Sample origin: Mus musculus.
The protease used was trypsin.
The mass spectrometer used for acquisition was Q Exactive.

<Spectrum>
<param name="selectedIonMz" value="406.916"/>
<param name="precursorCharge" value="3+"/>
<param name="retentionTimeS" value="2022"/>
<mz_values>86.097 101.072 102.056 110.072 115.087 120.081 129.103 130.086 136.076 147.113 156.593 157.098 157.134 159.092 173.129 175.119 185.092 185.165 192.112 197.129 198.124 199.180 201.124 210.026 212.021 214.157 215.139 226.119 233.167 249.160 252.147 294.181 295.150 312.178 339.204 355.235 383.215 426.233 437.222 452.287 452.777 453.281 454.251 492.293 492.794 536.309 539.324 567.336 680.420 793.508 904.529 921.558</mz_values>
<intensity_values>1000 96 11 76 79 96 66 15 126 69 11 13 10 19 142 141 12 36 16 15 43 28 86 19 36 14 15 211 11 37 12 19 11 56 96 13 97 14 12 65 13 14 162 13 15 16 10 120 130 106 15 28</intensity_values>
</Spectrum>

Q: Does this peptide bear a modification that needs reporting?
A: No, none.

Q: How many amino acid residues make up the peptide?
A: Number of residues: 11.

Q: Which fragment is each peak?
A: 86.097 imm(L/I), 101.072 imm(Q), 110.072 imm(H), 156.593 y2^2, 157.098 internal SP-CO, 173.129 a2, 175.119 y1, 185.092 internal SP, 192.112 y3^2, 198.124 internal PQ-CO, 201.124 b2, 226.119 internal PQ, 295.150 y2-NH3, 312.178 y2, 339.204 internal PQL, 355.235 internal QLL, 383.215 y3, 426.233 b4, 437.222 y4-NH3, 452.287 internal PQLL, 452.777 y8-NH3^2, 453.281 y8-NH3^2+i, 454.251 y4, 539.324 b5, 567.336 y5, 680.420 y6, 793.508 y7, 904.529 y8-NH3, 921.558 y8

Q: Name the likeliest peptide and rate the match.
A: ISPQLLLAAHR
Chance of being right: 0.99

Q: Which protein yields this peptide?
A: Metal transporter CNNM4 (Cnnm4, Q69ZF7), residues 543 to 553.